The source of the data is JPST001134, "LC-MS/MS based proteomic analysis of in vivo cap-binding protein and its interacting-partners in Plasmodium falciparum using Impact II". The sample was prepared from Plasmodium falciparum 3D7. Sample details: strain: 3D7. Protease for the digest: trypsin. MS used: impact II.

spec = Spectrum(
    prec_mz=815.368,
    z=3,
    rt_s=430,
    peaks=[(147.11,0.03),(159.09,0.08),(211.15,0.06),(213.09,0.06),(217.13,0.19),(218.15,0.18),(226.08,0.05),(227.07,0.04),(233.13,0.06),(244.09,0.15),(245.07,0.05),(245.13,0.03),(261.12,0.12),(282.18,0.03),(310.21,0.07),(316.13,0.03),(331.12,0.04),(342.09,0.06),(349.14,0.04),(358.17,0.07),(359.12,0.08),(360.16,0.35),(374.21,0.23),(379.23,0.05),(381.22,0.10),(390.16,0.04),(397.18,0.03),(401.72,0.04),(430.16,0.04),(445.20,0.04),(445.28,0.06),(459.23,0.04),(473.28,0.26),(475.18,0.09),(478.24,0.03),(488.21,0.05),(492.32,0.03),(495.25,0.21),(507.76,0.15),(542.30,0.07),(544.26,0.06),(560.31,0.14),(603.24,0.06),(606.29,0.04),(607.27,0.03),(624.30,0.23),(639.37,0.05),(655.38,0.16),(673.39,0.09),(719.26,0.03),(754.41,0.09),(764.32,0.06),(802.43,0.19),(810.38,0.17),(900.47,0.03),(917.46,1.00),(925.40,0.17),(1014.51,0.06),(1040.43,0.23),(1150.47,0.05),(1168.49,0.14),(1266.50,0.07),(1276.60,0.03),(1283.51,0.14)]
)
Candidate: YPIVSIEDPFDQDDWENYAK
Confidence: 90%
Alternative assignments: PYIVSIEDPFDQDDWENYAK - 5%
Molecular formula: C112H154N24O38 | Calculated mass: 2443.0856 Da | Share of listed intensity explained: 83% | Protein: Enolase (ENO, Q8IJN7) | Taxon: Plasmodium falciparum | Measured neutral mass: 2443.082 Da | Residues the ladder does not order: Y1-P2
Ion assignments (first sequence):
y1 147.11
internal-PI 211.15
internal-DP 213.09
internal-PF-CO 217.13
y2 218.15
a2 233.13
internal-DQ 244.09
internal-PF 245.13
b2 261.12
internal-PIV 310.21
internal-DQD 359.12
internal-DPF 360.16
b3 374.21
y3 381.22
y6-NH3^2+ 397.18
a4 445.28
b4 473.28
internal-DPFD 475.18
internal-PFDQ 488.21
y4 495.25
b5-H2O 542.30
b5 560.31
internal-PFDQD 603.24
y5-H2O 606.29
y5-NH3 607.27
y5 624.30
internal-PIVSIE 639.37
b6-H2O 655.38
b6 673.39
y12^2+ 764.32
b7 802.43
y6 810.38
b8 917.46
y7 925.40
b9 1014.51
y8 1040.43
y9-H2O 1150.47
y9 1168.49
y10-NH3 1266.50
b11 1276.60
y10 1283.51